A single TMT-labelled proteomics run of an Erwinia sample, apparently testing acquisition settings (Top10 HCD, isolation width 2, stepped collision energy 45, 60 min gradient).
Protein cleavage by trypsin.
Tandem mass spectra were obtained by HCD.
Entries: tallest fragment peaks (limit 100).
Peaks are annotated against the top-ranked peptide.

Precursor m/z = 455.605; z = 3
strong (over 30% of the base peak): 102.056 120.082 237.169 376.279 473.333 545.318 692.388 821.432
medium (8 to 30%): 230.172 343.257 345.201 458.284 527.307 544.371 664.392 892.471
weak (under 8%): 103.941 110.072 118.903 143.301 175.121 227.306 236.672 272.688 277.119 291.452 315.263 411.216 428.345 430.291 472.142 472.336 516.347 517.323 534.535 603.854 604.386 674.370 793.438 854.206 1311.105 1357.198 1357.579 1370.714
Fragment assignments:
* 376.279 = y1
* 473.333 = y2
* 237.169 = y2^2+
* 544.371 = y3
* 272.688 = y3^2+
* 345.201 = b1
* 458.284 = b2
* 545.318 = b3
* 692.388 = b4
* 821.432 = b5
* 892.471 = b6
* 527.307 = b3-H2O
* 430.291 = a2
* 517.323 = a3
* 664.392 = a4
* 793.438 = a5
* 277.119 = int FE
* 102.056 = immonium E
* 120.082 = immonium F
* 230.172 = cleaved tag
Suggested sequence: [TMT6plex]-DISFEAPK[TMT6plex]
Probability: 99%
Lower-ranked matches: none found
Mods: a TMT 6/10/11-plex tag on the N-terminus and a TMT 6/10/11-plex tag on K8
Explained intensity: 88%
Bond coverage: 7 of 7
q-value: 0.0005
Residues the ladder does not order: none